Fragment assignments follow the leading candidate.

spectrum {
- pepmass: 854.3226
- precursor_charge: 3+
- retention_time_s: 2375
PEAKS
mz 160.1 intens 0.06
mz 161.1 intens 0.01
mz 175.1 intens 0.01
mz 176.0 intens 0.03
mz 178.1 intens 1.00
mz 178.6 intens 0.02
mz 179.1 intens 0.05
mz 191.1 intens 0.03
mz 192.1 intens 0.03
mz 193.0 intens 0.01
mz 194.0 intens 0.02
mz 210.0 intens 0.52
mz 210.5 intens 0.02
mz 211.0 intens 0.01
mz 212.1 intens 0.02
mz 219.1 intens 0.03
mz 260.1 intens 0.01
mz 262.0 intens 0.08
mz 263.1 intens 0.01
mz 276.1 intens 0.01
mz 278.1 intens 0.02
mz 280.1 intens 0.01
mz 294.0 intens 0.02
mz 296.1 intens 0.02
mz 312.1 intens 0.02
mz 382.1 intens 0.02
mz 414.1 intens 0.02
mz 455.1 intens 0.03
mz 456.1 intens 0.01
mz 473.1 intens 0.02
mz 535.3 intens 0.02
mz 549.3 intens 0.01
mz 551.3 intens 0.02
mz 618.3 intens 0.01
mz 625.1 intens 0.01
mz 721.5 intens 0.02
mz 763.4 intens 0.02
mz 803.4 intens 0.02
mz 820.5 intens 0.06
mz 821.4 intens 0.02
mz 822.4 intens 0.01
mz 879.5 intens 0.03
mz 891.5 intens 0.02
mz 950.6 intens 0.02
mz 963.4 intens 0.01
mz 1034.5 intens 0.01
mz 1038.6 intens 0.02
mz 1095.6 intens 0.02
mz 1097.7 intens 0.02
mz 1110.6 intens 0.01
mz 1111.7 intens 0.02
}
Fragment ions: y7 at 820.5, y7 13C at 821.4
Candidate peptides:
1. GRC[+57.0215]DEGQC[+57.0215]VC[+57.0215]DEGFAGPDC[+57.0215]SER (0.90)
Mods: carbamidomethylation on C3, carbamidomethylation on C8, carbamidomethylation on C10 and carbamidomethylation on C19
Mass error: -0.5 ppm
Bonds covered: 1 of 21
Precursor neutral mass: 2559.946 Da

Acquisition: The peptides result from digestion with trypsin. The fragments were produced by HCD. Low-resolution MS/MS; allow 0.5 m/z on fragment masses.